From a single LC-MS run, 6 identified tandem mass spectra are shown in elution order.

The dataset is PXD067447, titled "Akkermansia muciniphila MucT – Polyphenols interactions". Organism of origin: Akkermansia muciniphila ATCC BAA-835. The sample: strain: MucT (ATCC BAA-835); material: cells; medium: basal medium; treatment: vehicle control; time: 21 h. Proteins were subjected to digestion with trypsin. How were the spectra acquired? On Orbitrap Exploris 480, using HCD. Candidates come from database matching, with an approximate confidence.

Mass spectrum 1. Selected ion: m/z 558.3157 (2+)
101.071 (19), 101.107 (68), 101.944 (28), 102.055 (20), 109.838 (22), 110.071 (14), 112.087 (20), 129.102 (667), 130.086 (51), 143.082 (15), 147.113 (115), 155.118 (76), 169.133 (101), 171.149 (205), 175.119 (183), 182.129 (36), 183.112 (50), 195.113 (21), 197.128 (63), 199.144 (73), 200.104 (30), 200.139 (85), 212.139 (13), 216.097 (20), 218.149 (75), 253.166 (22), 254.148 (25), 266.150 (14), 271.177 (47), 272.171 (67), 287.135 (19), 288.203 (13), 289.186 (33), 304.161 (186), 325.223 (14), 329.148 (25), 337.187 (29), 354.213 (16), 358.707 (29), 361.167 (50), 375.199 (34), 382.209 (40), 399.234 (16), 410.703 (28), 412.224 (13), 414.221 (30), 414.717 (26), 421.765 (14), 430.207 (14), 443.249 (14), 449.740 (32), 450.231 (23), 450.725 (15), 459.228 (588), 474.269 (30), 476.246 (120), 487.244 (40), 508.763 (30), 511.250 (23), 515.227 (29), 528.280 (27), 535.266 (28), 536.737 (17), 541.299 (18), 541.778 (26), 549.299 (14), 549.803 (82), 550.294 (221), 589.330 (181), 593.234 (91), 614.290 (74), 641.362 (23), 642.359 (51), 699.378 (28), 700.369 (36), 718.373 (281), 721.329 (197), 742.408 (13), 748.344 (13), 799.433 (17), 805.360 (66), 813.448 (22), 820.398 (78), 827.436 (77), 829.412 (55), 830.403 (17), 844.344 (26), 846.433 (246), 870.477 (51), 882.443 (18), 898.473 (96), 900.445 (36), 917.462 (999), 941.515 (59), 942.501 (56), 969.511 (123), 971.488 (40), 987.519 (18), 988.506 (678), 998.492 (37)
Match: SGERLVGQAAK (confidence 90%)
Modified residues: none
Calculated monoisotopic mass: 1114.6095 Da
Protein match: Chaperone protein DnaK (dnaK, B2UKV6)
Residues: 45-55
Order not fixed by the main ion series: S1-E3, L5-V6
Peak annotations:
- Q immonium, 101.071
- K immonium, 101.107
- E immonium, 102.055
- R-17 immonium, 112.087
- y1-18, 129.102
- y1-17, 130.086
- y1, 147.113
- y2-18, 200.139
- y2, 218.149
- y3-18, 271.177
- y3, 289.186
- y4-18, 399.234
- b8^2, 414.221
- y8^2, 421.765
- b4, 430.207
- b9^2, 449.740
- y5, 474.269
- p-17^2, 549.803
- b6, 642.359
- b7, 699.378
- b8, 827.436
- a9, 870.477
- b9, 898.473
- a10, 941.515
- b10, 969.511

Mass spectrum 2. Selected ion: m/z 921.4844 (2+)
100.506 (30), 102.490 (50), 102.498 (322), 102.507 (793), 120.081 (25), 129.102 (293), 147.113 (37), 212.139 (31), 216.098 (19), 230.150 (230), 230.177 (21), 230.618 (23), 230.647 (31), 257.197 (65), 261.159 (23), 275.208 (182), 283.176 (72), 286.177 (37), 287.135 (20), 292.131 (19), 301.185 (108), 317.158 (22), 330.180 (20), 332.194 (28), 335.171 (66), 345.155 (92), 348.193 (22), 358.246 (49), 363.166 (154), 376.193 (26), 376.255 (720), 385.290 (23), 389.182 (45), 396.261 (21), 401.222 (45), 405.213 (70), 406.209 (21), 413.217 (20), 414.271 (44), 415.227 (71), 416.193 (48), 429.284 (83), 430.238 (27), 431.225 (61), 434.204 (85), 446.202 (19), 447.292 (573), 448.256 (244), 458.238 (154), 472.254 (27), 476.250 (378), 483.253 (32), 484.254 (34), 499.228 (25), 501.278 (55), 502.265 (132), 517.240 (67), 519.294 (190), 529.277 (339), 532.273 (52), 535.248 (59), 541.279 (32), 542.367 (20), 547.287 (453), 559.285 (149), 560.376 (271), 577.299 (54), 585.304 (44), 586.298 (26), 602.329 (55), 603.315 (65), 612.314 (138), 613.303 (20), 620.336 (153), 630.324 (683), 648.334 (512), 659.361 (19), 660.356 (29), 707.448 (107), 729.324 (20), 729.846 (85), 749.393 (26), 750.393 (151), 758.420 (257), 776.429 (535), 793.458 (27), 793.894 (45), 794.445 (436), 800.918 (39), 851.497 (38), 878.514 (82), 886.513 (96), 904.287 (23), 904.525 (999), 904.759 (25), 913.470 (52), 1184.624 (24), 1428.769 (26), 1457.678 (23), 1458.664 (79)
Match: KKKPPMEDSAAPFPNGK (confidence 90%)
Modified residues: none
Calculated monoisotopic mass: 1840.9506 Da
Protein match: Catalase (Amuc_2070, B2UPA8)
Residues: 3-19
Order not fixed by the main ion series: P4-S9, P12-F13, P14-G16
Peak annotations:
- F immonium, 120.081
- y1-18, 129.102
- y1, 147.113
- b2, 257.197
- b3, 385.290
- y8^2, 401.222
- y4, 415.227
- y6, 659.361
- y14, 1457.678

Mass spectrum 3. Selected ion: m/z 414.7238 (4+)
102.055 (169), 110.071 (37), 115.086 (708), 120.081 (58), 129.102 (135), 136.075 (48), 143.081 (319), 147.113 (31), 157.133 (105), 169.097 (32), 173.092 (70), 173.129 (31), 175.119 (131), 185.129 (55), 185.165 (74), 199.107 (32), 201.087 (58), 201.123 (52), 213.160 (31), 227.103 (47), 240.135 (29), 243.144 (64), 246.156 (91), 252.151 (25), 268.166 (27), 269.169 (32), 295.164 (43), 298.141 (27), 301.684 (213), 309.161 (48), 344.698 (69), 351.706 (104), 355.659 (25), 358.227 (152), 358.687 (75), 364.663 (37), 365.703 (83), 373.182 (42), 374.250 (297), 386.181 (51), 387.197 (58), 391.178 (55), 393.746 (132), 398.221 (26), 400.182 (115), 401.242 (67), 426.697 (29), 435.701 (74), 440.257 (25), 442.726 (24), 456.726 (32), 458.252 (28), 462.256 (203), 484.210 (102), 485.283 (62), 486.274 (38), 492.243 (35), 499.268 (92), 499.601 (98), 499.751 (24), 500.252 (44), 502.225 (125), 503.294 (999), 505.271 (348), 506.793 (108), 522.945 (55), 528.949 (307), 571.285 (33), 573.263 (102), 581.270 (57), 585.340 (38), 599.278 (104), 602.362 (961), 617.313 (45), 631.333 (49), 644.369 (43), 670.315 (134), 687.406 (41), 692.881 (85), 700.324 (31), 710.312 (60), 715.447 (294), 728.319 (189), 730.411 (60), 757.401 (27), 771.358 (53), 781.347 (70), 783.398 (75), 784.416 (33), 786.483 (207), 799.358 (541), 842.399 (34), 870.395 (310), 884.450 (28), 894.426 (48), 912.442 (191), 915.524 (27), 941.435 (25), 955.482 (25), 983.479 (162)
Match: AAETRDPEALVEKAR (confidence 99%)
Modified residues: none
Calculated monoisotopic mass: 1654.8638 Da
Protein match: Sel1 domain protein repeat-containing protein (Amuc_2163, B2UPU2)
Residues: 785-799
Order not fixed by the main ion series: T4-D6
Peak annotations:
- E immonium, 102.055
- a2, 115.086
- b2, 143.081
- internal AL-28, 157.133
- internal AE-28, 173.092
- y1, 175.119
- internal AL, 185.129
- internal LV-28, 185.165
- internal PE-28, 199.107
- internal AE, 201.087
- internal LV, 213.160
- internal PE, 227.103
- y4-18^2, 243.144
- y2, 246.156
- y4^2, 252.151
- internal PEA, 298.141
- y5^2, 301.684
- y6^2, 358.227
- internal TRD, 373.182
- y3, 374.250
- internal ETR, 387.197
- y7^2, 393.746
- b8-18^2, 426.697
- b8^2, 435.701
- y12^3, 462.256
- y4-18, 485.283
- internal ETRD, 502.225
- y4, 503.294
- y13^3, 505.271
- y9^2, 506.793
- y14^3, 528.949
- y5-17, 585.340
- y5, 602.362
- y12^2, 692.881
- y6, 715.447
- y13^2, 757.401
- y7, 786.483
- a8, 842.399
- b8, 870.395
- y8, 915.524
- b9, 941.435

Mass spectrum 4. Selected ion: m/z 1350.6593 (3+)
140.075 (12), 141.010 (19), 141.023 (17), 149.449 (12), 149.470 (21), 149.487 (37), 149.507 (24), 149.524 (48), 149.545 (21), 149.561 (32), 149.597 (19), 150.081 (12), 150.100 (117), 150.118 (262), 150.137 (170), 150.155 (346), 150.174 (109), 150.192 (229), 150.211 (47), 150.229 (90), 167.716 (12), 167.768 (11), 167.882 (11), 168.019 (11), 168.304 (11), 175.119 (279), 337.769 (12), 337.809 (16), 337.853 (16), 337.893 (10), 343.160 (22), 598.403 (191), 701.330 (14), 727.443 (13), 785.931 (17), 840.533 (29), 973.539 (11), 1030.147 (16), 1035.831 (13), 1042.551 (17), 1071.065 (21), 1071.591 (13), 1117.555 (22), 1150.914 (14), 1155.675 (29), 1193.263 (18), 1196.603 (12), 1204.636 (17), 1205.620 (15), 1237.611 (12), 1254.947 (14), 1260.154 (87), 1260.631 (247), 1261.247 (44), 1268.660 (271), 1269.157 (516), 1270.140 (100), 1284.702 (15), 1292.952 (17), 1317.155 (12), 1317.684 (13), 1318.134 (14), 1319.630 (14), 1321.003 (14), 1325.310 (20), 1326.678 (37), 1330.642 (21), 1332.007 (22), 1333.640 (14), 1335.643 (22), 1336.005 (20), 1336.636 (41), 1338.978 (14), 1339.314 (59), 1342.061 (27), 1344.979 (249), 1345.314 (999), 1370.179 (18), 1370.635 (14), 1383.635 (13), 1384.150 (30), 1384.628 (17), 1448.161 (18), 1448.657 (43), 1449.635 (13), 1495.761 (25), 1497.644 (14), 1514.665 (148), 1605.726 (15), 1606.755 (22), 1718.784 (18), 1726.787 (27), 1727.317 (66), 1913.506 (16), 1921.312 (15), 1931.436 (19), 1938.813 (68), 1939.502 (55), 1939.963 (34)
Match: AAEAMQVFVNHNSDQGPNGHGYRREESVEIEPVVKR (confidence 90%)
Modified residues: none
Calculated monoisotopic mass: 4048.9562 Da
Protein match: Hyalurononglucosaminidase (Amuc_0052, B2ULA9)
Residues: 415-450
Order not fixed by the main ion series: A1-A4, M5-V7, F8-D14, G16-H20, G21-E25, S27-E29, P32-K35
Peak annotations:
- y1, 175.119
- b4, 343.160
- y5, 598.403
- b7, 701.330
- y6, 727.443
- y7, 840.533
- y16^2, 973.539
- y10, 1155.675
- y21^2, 1204.636
- y22-17^2, 1260.154
- y22^2, 1268.660
- y22^2 M+1, 1269.157
- y11, 1284.702
- y23-18^2, 1317.155
- p-17^3, 1344.979
- p-17^3 M+1, 1345.314
- b25^2, 1383.635
- b26^2, 1448.161
- b26^2 M+1, 1448.657
- b14-17, 1497.644
- b14, 1514.665
- b29^2, 1605.726
- b31^2, 1726.787

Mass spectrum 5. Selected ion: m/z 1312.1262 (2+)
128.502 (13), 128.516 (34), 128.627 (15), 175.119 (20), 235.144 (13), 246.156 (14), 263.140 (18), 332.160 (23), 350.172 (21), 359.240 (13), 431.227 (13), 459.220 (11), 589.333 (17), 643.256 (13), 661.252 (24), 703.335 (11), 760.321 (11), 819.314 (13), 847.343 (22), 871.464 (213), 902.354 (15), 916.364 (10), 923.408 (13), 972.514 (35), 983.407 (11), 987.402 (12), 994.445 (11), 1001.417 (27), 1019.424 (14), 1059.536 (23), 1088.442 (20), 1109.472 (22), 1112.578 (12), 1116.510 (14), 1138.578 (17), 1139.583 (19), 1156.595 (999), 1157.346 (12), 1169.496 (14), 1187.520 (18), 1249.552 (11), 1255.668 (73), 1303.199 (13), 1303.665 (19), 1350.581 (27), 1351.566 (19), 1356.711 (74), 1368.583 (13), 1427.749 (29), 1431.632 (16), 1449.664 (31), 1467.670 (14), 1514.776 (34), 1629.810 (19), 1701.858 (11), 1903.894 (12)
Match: YVSVGSQSDADSATVPSTPGQTELAR (confidence 99%)
Modified residues: none
Calculated monoisotopic mass: 2622.2409 Da
Protein match: Peptidase T (pepT, B2UNN9)
Residues: 12-37
Order not fixed by the main ion series: Y1-V2, V4-D9, P19-Q21, T22-E23
Peak annotations:
- y1, 175.119
- a2, 235.144
- y2, 246.156
- b2, 263.140
- b3-18, 332.160
- b3, 350.172
- y3, 359.240
- b4-18, 431.227
- y5, 589.333
- b7-18, 703.335
- y8, 871.464
- b9, 923.408
- y9, 972.514
- b10, 994.445
- y10, 1059.536
- b11, 1109.472
- y11-18, 1138.578
- y11-17, 1139.583
- y11, 1156.595
- b13-18, 1249.552
- y12, 1255.668
- b14-18, 1350.581
- b14-17, 1351.566
- y13, 1356.711
- b14, 1368.583
- y14, 1427.749
- b15-18, 1449.664
- b15, 1467.670
- y15, 1514.776
- y16, 1629.810

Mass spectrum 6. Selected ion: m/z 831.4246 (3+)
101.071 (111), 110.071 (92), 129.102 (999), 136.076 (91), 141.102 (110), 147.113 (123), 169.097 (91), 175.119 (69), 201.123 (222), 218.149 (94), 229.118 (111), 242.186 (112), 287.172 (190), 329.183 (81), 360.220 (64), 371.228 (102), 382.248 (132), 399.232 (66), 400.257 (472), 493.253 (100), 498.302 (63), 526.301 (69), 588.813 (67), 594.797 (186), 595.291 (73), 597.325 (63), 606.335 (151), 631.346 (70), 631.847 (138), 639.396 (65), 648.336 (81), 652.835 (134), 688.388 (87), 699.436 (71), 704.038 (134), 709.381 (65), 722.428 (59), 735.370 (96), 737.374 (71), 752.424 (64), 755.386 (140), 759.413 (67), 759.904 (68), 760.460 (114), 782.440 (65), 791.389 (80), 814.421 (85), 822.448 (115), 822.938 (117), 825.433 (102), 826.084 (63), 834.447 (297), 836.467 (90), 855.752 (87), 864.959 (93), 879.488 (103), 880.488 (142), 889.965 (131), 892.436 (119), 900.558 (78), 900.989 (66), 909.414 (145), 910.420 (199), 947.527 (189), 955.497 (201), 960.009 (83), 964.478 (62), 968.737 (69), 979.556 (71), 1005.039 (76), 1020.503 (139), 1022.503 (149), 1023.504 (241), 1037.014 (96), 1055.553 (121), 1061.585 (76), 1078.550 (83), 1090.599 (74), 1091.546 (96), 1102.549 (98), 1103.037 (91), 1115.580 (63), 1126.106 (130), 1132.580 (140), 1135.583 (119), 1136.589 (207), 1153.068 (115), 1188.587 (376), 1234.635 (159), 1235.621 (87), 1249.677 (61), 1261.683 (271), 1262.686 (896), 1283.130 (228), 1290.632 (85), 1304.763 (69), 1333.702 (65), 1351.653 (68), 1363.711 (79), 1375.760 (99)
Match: DLSEECGLKGGEALSDKALSSAIAK (confidence 90%)
Modified residues: none
Calculated monoisotopic mass: 2491.2476 Da
Protein match: Outer membrane protein assembly factor BamA (Amuc_1053, B2UQZ4)
Residues: 154-178
Order not fixed by the main ion series: D1-L2, S3-E5, C6-K9, G10-L14, S15-K17, A18-I23
Peak annotations:
- y1-18, 129.102
- y1, 147.113
- a2, 201.123
- y2, 218.149
- b2, 229.118
- y23^3, 755.386
- y16^2, 759.413
- y8, 760.460
- p-18^3, 825.433
- y20^2, 960.009
- b21-18^2, 1037.014
- y11, 1090.599
- y23^2, 1132.580
Probable second peptide in the scan: TGKLPWVGIGWYRK, charge 2, m/z 830.98; its peaks: b3 287.172, b4 400.257, y5 709.381, y7 879.488, y10 1261.683